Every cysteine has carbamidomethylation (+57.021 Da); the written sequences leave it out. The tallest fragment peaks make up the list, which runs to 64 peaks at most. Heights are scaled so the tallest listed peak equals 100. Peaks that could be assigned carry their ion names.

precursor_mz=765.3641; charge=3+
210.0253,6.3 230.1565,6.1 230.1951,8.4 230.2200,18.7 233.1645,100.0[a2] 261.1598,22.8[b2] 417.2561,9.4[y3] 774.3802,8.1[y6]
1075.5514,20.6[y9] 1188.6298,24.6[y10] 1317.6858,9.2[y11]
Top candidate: LFDDEEDLEITSLQNDRNK
Posterior probability: 90%
Other contenders: none close
Precursor error: -0.2 ppm
Protein match: GM06687p (Lint-1, Q95S76)
Protein's organism: Drosophila melanogaster
Neutral mass: 2293.070 Da
Order taken from the database: L1-F2, D3-L8, T11-L13, Q14-D16, R17-K19

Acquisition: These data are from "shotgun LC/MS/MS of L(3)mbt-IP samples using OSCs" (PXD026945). The sample was obtained from Drosophila melanogaster. Conditions of this sample: strain: ovarian somatic cells (OSC); material: nuclear extract; medium: Shields and Sang M3 insect medium with fly extract and FBS; extract: anti-L(3)mbt immunoprecipitate. enzyme=trypsin. For these measurements the instrument was Q Exactive Plus and fragmentation was done by HCD.